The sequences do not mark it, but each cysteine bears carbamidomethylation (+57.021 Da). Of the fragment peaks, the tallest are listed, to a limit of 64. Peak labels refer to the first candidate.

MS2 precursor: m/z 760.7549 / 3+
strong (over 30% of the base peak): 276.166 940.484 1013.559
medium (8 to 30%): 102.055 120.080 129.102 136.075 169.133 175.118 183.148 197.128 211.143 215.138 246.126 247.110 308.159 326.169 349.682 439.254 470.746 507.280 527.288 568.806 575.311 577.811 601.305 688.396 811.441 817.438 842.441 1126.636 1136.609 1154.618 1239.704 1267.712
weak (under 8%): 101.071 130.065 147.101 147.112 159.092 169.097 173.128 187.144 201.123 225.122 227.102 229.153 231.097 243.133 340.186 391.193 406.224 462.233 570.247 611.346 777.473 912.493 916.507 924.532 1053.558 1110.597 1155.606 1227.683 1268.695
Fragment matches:
175.118  y1 +R
276.166  y2 +T
391.193  y3 +D
462.233  y4 +A
575.311  y5 +L
688.396  y6 +L
817.438  y7 +E
916.507  y8 +V
1013.559  y9 +P
507.280  y9++
1126.636  y10 +L
1227.683  y11 +T
601.305  b5
349.682  b6++ +P
811.441  b7 +L
406.224  b7++
940.484  b8 +E
470.746  b8++
1053.558  b9 +L
527.288  b9++
1154.618  b10 +T
577.811  b10++
1267.712  b11 +L
1136.609  b10-H2O
568.806  b10-H2O++
912.493  a8
1239.704  a11
169.097  internal-AP
169.133  internal-PV-CO
183.148  internal-PL-CO
187.144  internal-LT-CO
197.128  internal-PV
211.143  internal-PL
215.138  internal-LT
225.122  internal-LE-H2O
227.102  internal-PE
243.133  internal-LE
308.159  internal-PVE-H2O
326.169  internal-PVE
340.186  internal-EPL
439.254  internal-LPVE
102.055  E immonium
120.080  F immonium
Best hit: FRAPEPLELTLPVELLADTR
Estimated probability: 0.99
Competing matches: -
Mods: none
Molecular formula: C104H170N26O31
Monoisotopic mass: 2279.2525 Da
Error: -4.2 ppm
Bond coverage: 15 of 19
Termini: one end was not made by the enzyme
Order not fixed by the main ion series: F1-E5

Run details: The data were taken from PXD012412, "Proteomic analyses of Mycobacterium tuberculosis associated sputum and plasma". Species listed for the study: Mycobacterium tuberculosis and Homo sapiens. The sample: extract: FASP tryptic digest. Digest: trypsin. The instrument in this experiment was Q Exactive; ions were fragmented by HCD.